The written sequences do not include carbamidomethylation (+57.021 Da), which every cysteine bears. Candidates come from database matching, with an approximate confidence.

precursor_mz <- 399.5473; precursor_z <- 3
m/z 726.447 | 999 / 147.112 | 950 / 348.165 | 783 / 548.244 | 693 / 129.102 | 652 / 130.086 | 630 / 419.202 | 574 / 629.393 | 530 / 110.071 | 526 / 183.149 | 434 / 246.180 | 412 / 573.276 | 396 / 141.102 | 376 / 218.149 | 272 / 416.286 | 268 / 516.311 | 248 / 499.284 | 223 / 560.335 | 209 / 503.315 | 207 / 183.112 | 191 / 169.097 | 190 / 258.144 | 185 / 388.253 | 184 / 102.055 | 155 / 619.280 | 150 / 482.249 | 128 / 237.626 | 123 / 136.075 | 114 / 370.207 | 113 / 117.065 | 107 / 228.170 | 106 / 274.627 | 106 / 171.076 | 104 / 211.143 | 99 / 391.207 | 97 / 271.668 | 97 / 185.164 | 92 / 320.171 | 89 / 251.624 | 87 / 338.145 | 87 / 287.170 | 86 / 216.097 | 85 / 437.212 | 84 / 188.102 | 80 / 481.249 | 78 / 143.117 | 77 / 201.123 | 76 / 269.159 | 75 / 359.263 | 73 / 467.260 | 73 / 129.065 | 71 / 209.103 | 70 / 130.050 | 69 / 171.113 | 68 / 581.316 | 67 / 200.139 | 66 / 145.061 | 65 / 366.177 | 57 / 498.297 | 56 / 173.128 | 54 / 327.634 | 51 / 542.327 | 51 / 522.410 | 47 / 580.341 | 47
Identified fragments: y1+ (147.112) | y2+ (246.180) | y3+ (359.263) | y4+ (416.286) | y5+ (503.315) | y6+ (560.335) | b3+ (366.177) | b4+ (437.212) | y1-H2O+ (129.102) | y1-NH3+ (130.086) | y2-H2O+ (228.170) | y6-H2O+ (542.327) | y6-H2O++ (271.668) | b3-H2O+ (348.165) | b4-H2O+ (419.202) | b5-H2O+ (548.244) | b5-H2O++ (274.627) | b6-H2O+ (619.280) | a1+ (102.055) | a2+ (201.123) | internal-GS-CO (117.065) | internal-AG (129.065) | internal-GL-CO (143.117) | internal-GS (145.061) | internal-GL (171.113) | internal-HA (209.103) | internal-AGS (216.097) | internal-SGL (258.144) | internal-HAE (338.145) | immonium H (110.071)
Sequences that fit: {"EVHAEAGSGLVK": "99%"}
PTMs: none
Bonds covered: 8 of 11
Residues the ladder does not order: E1-H3, E5-A6

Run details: The proteins underwent trypsin digestion. What were the spectra measured on? Q Exactive. Where isotope peaks gave a fragment's charge, it was converted to its singly charged m/z.